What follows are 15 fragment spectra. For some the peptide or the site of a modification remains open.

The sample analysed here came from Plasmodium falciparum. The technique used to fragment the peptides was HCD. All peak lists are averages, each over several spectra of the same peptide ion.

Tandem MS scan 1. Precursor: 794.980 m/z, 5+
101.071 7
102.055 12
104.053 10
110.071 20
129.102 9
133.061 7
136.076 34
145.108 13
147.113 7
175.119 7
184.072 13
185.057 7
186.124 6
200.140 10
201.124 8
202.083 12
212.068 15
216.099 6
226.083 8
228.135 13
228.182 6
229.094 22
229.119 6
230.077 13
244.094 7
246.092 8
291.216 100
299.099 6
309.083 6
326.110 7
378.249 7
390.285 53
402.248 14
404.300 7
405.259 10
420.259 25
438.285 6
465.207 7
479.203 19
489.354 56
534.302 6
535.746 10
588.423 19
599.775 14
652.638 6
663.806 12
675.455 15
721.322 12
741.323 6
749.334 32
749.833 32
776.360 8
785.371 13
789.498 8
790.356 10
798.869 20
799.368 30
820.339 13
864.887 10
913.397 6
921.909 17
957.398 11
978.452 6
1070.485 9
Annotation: imm. Q at 101.071, imm. E at 102.055, imm. M at 104.053, imm. H at 110.071, intact tag at 145.108, internal-NS-H2O at 184.072, internal-NL-CO at 200.140, internal-VE-CO at 201.124, internal-NS at 202.083, internal-EN-CO at 216.099, internal-EN-H2O at 226.083, internal-NL at 228.135, internal-NN at 229.094, internal-VE at 229.119, internal-EN at 244.094, internal-MN at 246.092, y1+ at 291.216, y2+ at 390.285, b7++ at 479.203, y3+ at 489.354, b8++ at 535.746, y4+ at 588.423, b9++ at 599.775, b10++ at 663.806, y5+ at 675.455, b12++ at 749.334, b12++ iso1 at 749.833, y6+ at 789.498, b13-NH3++ at 790.356, b13++ at 798.869, b13++ iso1 at 799.368, b6+ at 820.339, b7+ at 957.398, b8+ at 1070.485
Putative peptide: (itraq4)-MNNNSDHLQQNGVMNLNSNNVENNNNNNSVVVK(itraq4) - strong

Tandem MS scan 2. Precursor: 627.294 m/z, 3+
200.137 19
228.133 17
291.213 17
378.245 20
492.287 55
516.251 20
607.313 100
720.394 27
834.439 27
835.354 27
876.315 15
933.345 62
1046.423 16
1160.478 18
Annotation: internal-LN-CO at 200.137, internal-LN at 228.133, y1+ at 291.213, y2+ at 378.245, y3+ at 492.287, b4-H3PO4+ at 516.251, y4+ at 607.313, y5+ at 720.394, y6+ at 834.439, b6+ at 876.315, b7+ at 933.345, b8+ at 1046.423, b9+ at 1160.478
Putative peptide: (itraq4)-SNS(ph)TFDGLNIDNSK(itraq4) - weak; (itraq4)-S(ph)NSTFDGLNIDNSK(itraq4) - very weak; (itraq4)-SNST(ph)FDGLNIDNSK(itraq4) - very weak
Same sequence; the site is what is uncertain.

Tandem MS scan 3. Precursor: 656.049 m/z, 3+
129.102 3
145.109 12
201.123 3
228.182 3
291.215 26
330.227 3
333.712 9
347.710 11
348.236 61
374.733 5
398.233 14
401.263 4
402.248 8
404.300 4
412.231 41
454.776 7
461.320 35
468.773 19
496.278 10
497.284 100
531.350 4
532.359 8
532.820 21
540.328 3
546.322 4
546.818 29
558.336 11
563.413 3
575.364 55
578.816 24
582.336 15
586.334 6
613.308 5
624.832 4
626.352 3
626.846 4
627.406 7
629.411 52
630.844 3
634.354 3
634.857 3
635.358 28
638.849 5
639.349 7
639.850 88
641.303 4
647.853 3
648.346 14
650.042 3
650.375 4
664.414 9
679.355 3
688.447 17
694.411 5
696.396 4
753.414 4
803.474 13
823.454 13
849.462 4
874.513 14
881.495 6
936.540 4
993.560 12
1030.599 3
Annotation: intact tag at 145.109, y1+ at 291.215, y2-H2O+ at 330.227, b3++ at 347.710, y2+ at 348.236, internal-INLG at 398.233, b4++ at 412.231, y3+ at 461.320, b5++ at 468.773, b6++ at 497.284, b2+ at 531.350, b7++ at 546.818, y4-NH3+ at 558.336, y4+ at 575.364, b8++ at 582.336, b9-H2O++ at 630.844, b9++ at 639.850, p-H2O+++ at 650.042, p-NH3+++ at 650.375, y5+ at 688.447, b3+ at 694.411, b10++ at 696.396, b11++ at 753.414, y6+ at 803.474, b4+ at 823.454, y7+ at 874.513, b5+ at 936.540, b6+ at 993.560, y9+ at 1030.599
Putative peptide: (itraq4)-NK(itraq4)YELGVADINLGK(itraq4) - very strong

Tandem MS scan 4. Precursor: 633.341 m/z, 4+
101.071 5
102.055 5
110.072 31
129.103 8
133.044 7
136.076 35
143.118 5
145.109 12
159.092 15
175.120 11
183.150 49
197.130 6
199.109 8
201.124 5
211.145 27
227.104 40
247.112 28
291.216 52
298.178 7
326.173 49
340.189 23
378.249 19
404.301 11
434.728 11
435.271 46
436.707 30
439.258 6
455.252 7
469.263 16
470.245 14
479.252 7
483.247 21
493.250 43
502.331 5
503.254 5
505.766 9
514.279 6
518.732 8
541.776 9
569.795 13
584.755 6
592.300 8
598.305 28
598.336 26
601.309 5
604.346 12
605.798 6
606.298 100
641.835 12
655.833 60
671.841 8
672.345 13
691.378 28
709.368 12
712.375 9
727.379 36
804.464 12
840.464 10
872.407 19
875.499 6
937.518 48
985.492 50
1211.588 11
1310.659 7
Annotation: imm. E at 102.055, imm. H at 110.072, imm. Y at 136.076, intact tag at 145.109, internal-IP-CO at 183.150, internal-VP at 197.130, internal-PE-CO at 199.109, internal-IP at 211.145, internal-PE at 227.104, y1+ at 291.216, internal-PEV at 326.173, internal-EIP at 340.189, y2+ at 378.249, y3+ at 435.271, b6++ at 436.707, internal-IPEV at 439.258, a3+ at 455.252, y7++ at 469.263, b3+ at 483.247, b7++ at 493.250, internal-PYEI at 503.254, b8++ at 541.776, y4+ at 598.336, b9++ at 606.298, b10++ at 655.833, y5-H2O+ at 709.368, b11++ at 712.375, y5+ at 727.379, y6+ at 840.464, b6+ at 872.407, y7+ at 937.518, b7+ at 985.492, b9+ at 1211.588, b10+ at 1310.659
Putative peptide: (itraq4)-SNHPYEIPEVIAVPIEYGSK(itraq4) - very strong

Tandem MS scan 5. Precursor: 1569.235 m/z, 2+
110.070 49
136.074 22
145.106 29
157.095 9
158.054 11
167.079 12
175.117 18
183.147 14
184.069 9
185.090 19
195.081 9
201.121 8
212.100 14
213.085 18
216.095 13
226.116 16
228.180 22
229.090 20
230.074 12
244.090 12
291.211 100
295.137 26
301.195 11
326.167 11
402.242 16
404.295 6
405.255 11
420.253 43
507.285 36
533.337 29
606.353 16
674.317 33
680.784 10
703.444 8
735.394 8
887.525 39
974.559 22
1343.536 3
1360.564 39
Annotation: intact tag at 145.106, internal-PDL at 326.167, y2-H2O+ at 402.242, y2+ at 420.253, y3+ at 507.285, y4+ at 606.353, b4+ at 674.317, y5+ at 735.394, b10-NH3+ at 1343.536, b10+ at 1360.564
Putative peptide: (itraq4)-REEDEQEANDVPDLVENFEEVSK(itraq4)E - strong

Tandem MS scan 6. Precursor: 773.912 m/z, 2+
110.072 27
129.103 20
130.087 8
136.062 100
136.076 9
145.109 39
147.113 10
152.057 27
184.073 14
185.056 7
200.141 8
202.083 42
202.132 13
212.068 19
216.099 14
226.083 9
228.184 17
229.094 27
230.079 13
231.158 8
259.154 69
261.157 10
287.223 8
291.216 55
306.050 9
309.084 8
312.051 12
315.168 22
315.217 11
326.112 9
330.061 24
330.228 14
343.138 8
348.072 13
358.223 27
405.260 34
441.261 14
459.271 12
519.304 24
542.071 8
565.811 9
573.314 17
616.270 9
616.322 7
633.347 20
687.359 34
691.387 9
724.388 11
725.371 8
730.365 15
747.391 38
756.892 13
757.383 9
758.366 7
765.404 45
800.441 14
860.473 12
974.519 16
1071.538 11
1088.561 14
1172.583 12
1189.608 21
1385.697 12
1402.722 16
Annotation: intact tag at 145.109, internal-TN at 216.099, internal-NN at 229.094, a1+ at 231.158, b1+ at 259.154, y1+ at 291.216, internal-VTN at 315.168, a2+ at 330.228, internal-NNN at 343.138, b2+ at 358.223, y2+ at 405.260, b3-H2O+ at 441.261, b3+ at 459.271, y3+ at 519.304, b4+ at 573.314, y4-NH3+ at 616.322, y4+ at 633.347, b5+ at 687.359, y5-NH3+ at 730.365, y5+ at 747.391, p-NH3++ at 765.404, b6+ at 800.441, y6+ at 860.473, y7+ at 974.519, y8-NH3+ at 1071.538, y8+ at 1088.561, y9-NH3+ at 1172.583, y9+ at 1189.608
Putative peptide: (itraq4)-NVTNNINNNNK(itraq4) - very strong

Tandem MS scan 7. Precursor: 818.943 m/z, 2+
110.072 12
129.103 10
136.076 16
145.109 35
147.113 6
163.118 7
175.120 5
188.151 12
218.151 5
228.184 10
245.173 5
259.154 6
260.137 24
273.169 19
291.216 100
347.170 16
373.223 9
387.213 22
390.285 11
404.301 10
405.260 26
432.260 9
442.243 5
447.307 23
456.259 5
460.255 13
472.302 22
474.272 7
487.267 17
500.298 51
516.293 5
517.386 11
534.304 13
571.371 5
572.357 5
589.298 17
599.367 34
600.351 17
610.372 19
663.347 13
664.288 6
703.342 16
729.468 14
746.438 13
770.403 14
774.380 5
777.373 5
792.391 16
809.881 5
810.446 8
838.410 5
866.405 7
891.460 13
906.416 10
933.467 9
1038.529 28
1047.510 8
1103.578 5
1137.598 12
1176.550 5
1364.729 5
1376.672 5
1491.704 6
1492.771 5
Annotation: intact tag at 145.109, a1+ at 245.173, b1+ at 273.169, y1+ at 291.216, b2+ at 387.213, y2+ at 405.260, a3+ at 472.302, internal-NLVF at 474.272, b3+ at 500.298, y3-H2O+ at 516.293, y3+ at 534.304, a4+ at 571.371, b4+ at 599.367, y4+ at 663.347, b5+ at 746.438, y5-H2O+ at 774.380, y5+ at 792.391, y6+ at 891.460, y7+ at 1038.529, y8+ at 1137.598, y10+ at 1364.729
Putative peptide: (itraq4)-QNLVFVEEENK(itraq4) - very strong

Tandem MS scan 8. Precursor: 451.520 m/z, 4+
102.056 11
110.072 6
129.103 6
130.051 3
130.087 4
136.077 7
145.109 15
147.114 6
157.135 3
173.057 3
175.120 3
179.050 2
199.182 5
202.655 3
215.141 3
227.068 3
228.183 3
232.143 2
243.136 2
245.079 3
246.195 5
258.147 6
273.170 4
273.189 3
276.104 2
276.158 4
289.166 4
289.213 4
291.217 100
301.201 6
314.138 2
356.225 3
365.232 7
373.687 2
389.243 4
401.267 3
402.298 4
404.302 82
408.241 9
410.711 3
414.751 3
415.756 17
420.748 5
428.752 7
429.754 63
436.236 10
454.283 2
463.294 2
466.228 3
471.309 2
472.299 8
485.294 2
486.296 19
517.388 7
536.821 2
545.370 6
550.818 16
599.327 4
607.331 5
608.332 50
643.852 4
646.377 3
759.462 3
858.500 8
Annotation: imm. E at 102.056, intact tag at 145.109, y2++ at 202.655, internal-EI-CO at 215.141, internal-ED-H2O at 227.068, internal-EI at 243.136, internal-ED at 245.079, b1+ at 273.170, b2++ at 273.189, y1+ at 291.217, internal-PSE at 314.138, b4-H2O++ at 356.225, b4++ at 365.232, y2+ at 404.302, y6-NH3++ at 408.241, b5-H2O++ at 420.748, b5++ at 429.754, b6++ at 486.296, y3+ at 517.388, b2+ at 545.370, b7++ at 550.818, b8-H2O++ at 599.327, b8++ at 608.332, b9++ at 643.852, b5+ at 858.500
Putative peptide: (itraq4)-QK(itraq4)PSEIEDAIIK(itraq4) - very strong

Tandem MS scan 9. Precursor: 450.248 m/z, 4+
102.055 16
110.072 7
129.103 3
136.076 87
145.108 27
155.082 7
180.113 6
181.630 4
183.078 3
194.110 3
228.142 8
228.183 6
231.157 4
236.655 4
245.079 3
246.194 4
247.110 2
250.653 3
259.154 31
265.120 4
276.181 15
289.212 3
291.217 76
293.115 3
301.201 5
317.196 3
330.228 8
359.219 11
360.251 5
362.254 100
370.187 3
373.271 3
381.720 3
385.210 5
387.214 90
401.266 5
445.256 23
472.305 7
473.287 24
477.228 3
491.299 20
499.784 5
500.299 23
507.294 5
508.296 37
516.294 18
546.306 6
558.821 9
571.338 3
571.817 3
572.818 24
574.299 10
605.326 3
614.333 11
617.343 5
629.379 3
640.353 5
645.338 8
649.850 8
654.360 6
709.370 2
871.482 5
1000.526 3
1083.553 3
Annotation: imm. E at 102.055, imm. Y at 136.076, intact tag at 145.108, y2++ at 181.630, a1+ at 231.157, internal-DE at 245.079, b1+ at 259.154, internal-EY-CO at 265.120, y1+ at 291.217, internal-EY at 293.115, internal-GK(itraq4) at 330.228, a2+ at 359.219, y2+ at 362.254, b2-NH3+ at 370.187, b2+ at 387.214, internal-AGK(itraq4) at 401.266, internal-GK(itraq4)D at 445.256, a3+ at 472.305, y3-H2O+ at 473.287, y3+ at 491.299, b7-NH3++ at 499.784, b3+ at 500.299, b7++ at 508.296, internal-AGK(itraq4)D at 516.294, b4+ at 571.338, b8++ at 572.818, internal-GK(itraq4)DE at 574.299, y8-H2O++ at 605.326, y8++ at 614.333, y9++ at 649.850, y4+ at 654.360
Putative peptide: (itraq4)-NQLAGK(itraq4)DEYEAK(itraq4) - very strong

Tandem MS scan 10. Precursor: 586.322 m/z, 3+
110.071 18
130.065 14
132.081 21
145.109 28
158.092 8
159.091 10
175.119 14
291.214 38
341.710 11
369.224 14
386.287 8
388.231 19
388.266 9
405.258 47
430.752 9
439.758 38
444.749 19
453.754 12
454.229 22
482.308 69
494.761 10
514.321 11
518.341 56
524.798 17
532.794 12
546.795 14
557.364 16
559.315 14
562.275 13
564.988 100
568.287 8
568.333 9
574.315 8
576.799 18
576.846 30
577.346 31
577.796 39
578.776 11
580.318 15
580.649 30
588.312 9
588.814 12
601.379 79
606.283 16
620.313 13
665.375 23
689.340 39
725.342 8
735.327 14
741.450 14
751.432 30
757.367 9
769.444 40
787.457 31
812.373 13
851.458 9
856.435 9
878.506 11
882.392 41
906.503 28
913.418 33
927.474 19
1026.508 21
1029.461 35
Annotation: imm. H at 110.071, intact tag at 145.109, imm. W at 159.091, y1+ at 291.214, b5++ at 341.710, y2-NH3+ at 388.231, y2+ at 405.258, b7-H2O++ at 444.749, b7++ at 453.754, y6++ at 494.761, b3+ at 514.321, y3+ at 518.341, b8++ at 546.795, p-CH4SO+++ at 564.988, b4-NH3+ at 568.333, y8-H2O++ at 577.796, p-H2O+++ at 580.318, p-NH3+++ at 580.649, y4-CH4SO+ at 601.379, b9++ at 620.313, y4+ at 665.375, a6+ at 741.450, b6-H2O+ at 751.432, b6+ at 769.444, y5-CH4SO+ at 787.457, y5+ at 851.458, a7+ at 878.506, b7+ at 906.503
Putative peptide: (itraq4)-RVNAPSHWM(ox)LNK(itraq4) - very strong

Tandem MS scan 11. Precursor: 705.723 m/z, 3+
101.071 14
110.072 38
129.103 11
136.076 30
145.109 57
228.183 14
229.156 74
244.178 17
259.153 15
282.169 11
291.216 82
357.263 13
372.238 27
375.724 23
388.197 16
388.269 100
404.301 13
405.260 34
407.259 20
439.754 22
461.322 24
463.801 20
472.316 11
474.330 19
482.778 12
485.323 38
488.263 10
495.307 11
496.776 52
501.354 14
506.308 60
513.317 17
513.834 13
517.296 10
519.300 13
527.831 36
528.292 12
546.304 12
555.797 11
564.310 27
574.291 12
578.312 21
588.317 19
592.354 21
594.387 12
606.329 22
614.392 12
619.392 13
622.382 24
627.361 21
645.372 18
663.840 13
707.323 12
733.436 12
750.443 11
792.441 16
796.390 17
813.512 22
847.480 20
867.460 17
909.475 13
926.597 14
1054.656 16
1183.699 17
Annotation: imm. Q at 101.071, imm. H at 110.072, imm. Y at 136.076, intact tag at 145.109, b1+ at 259.153, y1+ at 291.216, b2+ at 372.238, b5++ at 375.724, y2+ at 405.260, b6++ at 439.754, b3+ at 485.323, b7-NH3++ at 488.263, b7++ at 496.776, y3+ at 506.308, b8++ at 578.312, a4+ at 594.387, y4+ at 619.392, b4+ at 622.382, y5+ at 733.436, b5+ at 750.443, y6+ at 847.480
Putative peptide: (itraq4)-NILHQQNYLNNITNK(itraq4) - very strong

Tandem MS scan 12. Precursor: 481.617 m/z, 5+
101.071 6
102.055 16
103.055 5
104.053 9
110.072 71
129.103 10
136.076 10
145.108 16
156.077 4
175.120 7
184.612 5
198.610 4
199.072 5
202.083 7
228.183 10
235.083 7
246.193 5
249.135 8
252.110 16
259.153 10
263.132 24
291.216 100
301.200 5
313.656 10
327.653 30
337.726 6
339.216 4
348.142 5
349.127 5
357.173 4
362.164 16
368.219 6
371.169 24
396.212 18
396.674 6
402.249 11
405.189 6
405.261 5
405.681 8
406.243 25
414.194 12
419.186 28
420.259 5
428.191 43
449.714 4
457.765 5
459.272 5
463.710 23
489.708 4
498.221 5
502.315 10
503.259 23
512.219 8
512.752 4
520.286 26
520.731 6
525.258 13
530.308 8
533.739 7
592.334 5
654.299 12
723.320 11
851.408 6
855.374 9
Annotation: imm. E at 102.055, imm. M at 104.053, imm. H at 110.072, intact tag at 145.108, b2++ at 198.610, internal-SN at 202.083, internal-NH at 252.110, b1+ at 259.153, b3++ at 263.132, y1+ at 291.216, b4++ at 327.653, b5-H2O++ at 362.164, a2+ at 368.219, b5++ at 371.169, b2+ at 396.212, y2+ at 406.243, b6-H2O++ at 419.186, b6++ at 428.191, b7++ at 463.710, b8-NH3++ at 512.219, y3+ at 520.286, b8++ at 520.731, b3+ at 525.258, b4+ at 654.299, b5-H2O+ at 723.320, y6-NH3+ at 851.408, b6+ at 855.374
Putative peptide: (itraq4)-NHEESNANMNNHNSFNDK(itraq4) - very strong

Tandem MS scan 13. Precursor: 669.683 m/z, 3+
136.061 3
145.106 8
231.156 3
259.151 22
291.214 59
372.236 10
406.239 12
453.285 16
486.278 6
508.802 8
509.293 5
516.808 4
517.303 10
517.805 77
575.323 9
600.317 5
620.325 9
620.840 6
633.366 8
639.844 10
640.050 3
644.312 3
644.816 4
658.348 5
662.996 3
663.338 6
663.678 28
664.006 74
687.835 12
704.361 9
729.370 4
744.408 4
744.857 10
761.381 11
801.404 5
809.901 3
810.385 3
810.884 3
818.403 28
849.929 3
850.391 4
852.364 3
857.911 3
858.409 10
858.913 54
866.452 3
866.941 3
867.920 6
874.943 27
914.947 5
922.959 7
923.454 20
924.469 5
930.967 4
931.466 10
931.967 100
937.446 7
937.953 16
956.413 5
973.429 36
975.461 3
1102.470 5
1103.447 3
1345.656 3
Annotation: intact tag at 145.106, a1+ at 231.156, b1+ at 259.151, y1+ at 291.214, b2+ at 372.236, y2+ at 406.239, y5++ at 453.285, b3+ at 486.278, y6-H2O++ at 508.802, y6-NH3++ at 509.293, y6++ at 517.805, y7++ at 575.323, b4+ at 600.317, y4+ at 633.366, y8++ at 639.844, p-H2O+++ at 663.678, p-NH3+++ at 664.006, b9++ at 687.835, y9++ at 704.361, b5+ at 729.370, b10++ at 744.857, y10++ at 761.381, b11++ at 801.404, y11-NH3++ at 809.901, y11++ at 818.403, b12-NH3++ at 850.391, b6+ at 858.409, b12++ at 858.913, y12++ at 874.943, b7-NH3+ at 956.413, b7+ at 973.429, b8+ at 1102.470
Putative peptide: (itraq4)-NINNEEDEK(itraq4)NIDK(itraq4) - very strong

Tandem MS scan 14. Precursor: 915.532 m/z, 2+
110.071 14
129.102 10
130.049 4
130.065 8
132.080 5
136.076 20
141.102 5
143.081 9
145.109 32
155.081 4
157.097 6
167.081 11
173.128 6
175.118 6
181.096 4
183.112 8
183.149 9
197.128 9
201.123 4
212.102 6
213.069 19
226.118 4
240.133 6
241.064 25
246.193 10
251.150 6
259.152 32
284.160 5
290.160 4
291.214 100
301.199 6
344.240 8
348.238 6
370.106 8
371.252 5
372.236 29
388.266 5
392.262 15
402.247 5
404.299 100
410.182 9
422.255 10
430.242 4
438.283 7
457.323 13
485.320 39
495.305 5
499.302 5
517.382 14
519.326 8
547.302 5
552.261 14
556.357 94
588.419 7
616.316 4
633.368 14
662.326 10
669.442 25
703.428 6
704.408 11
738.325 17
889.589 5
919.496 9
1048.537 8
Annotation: intact tag at 145.109, b1+ at 259.152, y1+ at 291.214, a2+ at 344.240, b2+ at 372.236, y2+ at 404.299, a3+ at 457.323, b3+ at 485.320, y3+ at 519.326, b4+ at 556.357, y4+ at 633.368, b5+ at 669.442, y5+ at 704.408, y7+ at 919.496, y8+ at 1048.537
Putative peptide: (itraq4)-NILALIESQANDIK(itraq4) - very strong

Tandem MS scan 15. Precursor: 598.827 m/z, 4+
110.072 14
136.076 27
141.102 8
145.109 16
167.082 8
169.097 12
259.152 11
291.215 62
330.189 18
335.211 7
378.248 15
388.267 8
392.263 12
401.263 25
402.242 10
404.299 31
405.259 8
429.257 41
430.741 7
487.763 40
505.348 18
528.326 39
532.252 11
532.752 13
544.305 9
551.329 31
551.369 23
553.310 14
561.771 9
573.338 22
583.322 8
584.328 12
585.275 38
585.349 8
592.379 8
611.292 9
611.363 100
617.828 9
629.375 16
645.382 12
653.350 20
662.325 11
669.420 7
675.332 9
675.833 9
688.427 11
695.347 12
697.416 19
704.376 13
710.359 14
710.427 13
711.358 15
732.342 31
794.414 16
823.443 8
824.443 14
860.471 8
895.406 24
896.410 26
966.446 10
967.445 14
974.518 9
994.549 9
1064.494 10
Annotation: imm. H at 110.072, imm. Y at 136.076, intact tag at 145.109, y1+ at 291.215, y2+ at 404.299, b6++ at 430.741, b7++ at 487.763, b8++ at 544.305, y3+ at 551.369, y8++ at 553.310, b4+ at 584.328, y9++ at 617.828, y10++ at 653.350, a5+ at 669.420, y4+ at 688.427, b5+ at 697.416, b6+ at 860.471, b7+ at 974.518
Putative peptide: (itraq4)-RPEGLYNIAETQSTHFLK(itraq4) - very strong